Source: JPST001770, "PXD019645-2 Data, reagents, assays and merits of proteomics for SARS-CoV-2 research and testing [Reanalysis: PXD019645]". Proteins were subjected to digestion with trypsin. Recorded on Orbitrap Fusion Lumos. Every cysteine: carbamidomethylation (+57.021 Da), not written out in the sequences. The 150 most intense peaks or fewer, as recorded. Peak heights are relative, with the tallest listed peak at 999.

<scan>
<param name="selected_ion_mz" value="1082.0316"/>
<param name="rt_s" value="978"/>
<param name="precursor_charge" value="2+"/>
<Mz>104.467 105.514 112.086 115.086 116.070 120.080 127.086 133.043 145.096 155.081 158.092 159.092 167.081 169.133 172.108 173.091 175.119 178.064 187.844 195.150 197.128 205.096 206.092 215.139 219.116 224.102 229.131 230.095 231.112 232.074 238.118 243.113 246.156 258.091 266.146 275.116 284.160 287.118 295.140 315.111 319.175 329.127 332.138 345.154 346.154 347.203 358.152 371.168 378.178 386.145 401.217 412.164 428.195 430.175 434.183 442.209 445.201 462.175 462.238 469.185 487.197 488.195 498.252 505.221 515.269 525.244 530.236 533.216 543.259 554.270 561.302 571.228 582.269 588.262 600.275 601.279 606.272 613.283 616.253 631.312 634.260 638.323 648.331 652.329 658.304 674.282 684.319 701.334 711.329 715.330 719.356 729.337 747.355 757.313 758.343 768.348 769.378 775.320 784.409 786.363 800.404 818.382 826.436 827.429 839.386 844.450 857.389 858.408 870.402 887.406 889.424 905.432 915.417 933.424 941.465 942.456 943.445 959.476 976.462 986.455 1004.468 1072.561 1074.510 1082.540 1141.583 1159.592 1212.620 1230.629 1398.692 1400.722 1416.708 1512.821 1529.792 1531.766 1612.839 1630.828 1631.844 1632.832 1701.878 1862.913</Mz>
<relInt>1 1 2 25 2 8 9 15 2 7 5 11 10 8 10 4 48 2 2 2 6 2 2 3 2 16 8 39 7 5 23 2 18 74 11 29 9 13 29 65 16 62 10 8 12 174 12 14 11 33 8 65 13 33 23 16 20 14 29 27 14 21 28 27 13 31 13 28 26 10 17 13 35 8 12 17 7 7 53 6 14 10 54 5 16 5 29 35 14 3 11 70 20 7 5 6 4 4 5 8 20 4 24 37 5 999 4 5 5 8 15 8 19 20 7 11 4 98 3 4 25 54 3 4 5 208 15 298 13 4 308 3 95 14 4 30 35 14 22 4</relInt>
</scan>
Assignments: 175.119 [y1], 246.156 [y2], 347.203 [y3], 561.302 [y5], 648.331 [y6], 844.450 [y8], 959.476 [y9], 1072.561 [y10], 1159.592 [y11], 1230.629 [y12], 1416.708 [y13], 1529.792 [y14], 1630.828 [y15], 1701.878 [y16], 205.096 [b2], 462.175 [b4], 533.216 [b5], 634.260 [b6], 747.355 [b7], 933.424 [b8], 1004.468 [b9], 158.092 [y1-NH3], 229.131 [y2-NH3], 445.201 [y4-NH3], 826.436 [y8-H2O], 827.429 [y8-NH3], 941.465 [y9-H2O], 942.456 [y9-NH3], 1141.583 [y11-H2O], 1212.620 [y12-H2O], 1398.692 [y13-H2O], 1612.839 [y15-H2O], 616.253 [b6-H2O], 729.337 [b7-H2O], 915.417 [b8-H2O], 986.455 [b9-H2O], 434.183 [a4], 505.221 [a5], 606.272 [a6], 719.356 [a7], 905.432 [a8], 976.462 [a9], 127.086 [internal GP-CO], 145.096 [internal AT-CO], 155.081 [internal GP], 169.133 [internal PV-CO], 173.091 [internal AT], 197.128 [internal PV], 215.139 [internal TL], 230.095 [internal PC-CO], 232.074 [internal CA], 258.091 [internal PC], 284.160 [internal PVS], 315.111 [internal GPC], 329.127 [internal PCA], 345.154 [internal WAS], 386.145 [internal GPCA], 401.217 [internal TLW], 430.175 [internal PCAT], 498.252 [internal PVSVD], 543.259 [internal PCATL], 112.086 [imm. R-NH3], 120.080 [imm. F], 133.043 [imm. C(cam)], 159.092 [imm. W], 1631.844 [y15 13C]
Top candidate: FGPCATLWASLDPVSVDTAR [confident, 99%]
Modified residues: only the fixed ones
Explained intensity: 79%
Bonds covered: 15 of 19
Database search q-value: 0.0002
Neutral mass: 2162.049 Da
Order not fixed by the main ion series: F1-G2, P3-C4, P13-V14, V16-D17